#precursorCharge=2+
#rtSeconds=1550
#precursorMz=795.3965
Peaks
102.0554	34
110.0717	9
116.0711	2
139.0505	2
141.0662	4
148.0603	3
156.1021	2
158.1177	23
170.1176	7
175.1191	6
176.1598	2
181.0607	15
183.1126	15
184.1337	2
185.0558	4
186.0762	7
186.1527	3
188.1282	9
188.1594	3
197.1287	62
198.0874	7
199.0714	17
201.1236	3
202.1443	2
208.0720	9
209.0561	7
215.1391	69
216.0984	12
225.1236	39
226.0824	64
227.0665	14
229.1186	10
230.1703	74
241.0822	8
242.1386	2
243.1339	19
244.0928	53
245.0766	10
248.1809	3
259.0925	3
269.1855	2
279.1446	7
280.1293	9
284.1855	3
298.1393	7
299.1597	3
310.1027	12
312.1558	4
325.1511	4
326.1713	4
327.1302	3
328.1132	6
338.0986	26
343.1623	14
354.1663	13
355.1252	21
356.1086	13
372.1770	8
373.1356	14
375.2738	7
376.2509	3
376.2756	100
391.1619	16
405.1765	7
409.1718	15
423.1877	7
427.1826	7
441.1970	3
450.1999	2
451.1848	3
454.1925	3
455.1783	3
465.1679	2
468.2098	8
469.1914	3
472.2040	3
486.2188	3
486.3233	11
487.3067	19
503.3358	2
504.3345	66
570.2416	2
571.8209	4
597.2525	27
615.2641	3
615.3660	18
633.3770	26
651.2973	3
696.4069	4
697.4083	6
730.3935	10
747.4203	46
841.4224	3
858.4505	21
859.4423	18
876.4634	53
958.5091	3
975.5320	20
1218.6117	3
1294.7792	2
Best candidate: ELENEVENEQK[+229.1629]
Estimated confidence: 0.99
Chemical formula: C63[13C]4H109N16[15N]O27; Precursor error: +0.1 ppm; Bonds covered: 9 of 10
Fragment matches: y1 = 376.2756 | tag ion = 230.1703 | a2 = 215.1391 | y2 = 504.3345 | int EN-H2O = 226.0824 | int EN = 244.0928 | y5 = 876.4634 | y4 = 747.4203 | b2-H2O = 225.1236 | a1 = 102.0554 | b5-H2O = 597.2525 | y3 = 633.3770 | y5-H2O = 858.4505 | int ENE-H2O = 355.1252 | y6 = 975.5320 | y2-NH3 = 487.3067 | b2 = 243.1339 | y3-H2O = 615.3660 | y5-NH3 = 859.4423 | int ENE = 373.1356 | int NEV = 343.1623 | b3-H2O = 354.1663 | int EN-CO = 216.0984 | y2-H2O = 486.3233 | y4-NH3 = 730.3935 | int EV = 229.1186 | b4-H2O = 468.2098 | b3 = 372.1770 | int NEV-H2O = 325.1511 | y6-NH3 = 958.5091 | int EV-CO = 201.1236 | b4-NH3 = 469.1914 | int ENEV = 472.2040 | b4 = 486.2188 | b5 = 615.2641 | y8 = 1218.6117

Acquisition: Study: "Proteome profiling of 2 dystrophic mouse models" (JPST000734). The sample under study is from Mus musculus. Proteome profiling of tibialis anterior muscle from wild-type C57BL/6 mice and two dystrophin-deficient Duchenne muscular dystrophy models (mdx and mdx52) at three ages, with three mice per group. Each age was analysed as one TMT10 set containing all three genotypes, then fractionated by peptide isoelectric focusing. For digestion, trypsin was used. The instrument in this experiment was Q Exactive; ions were fragmented by HCD.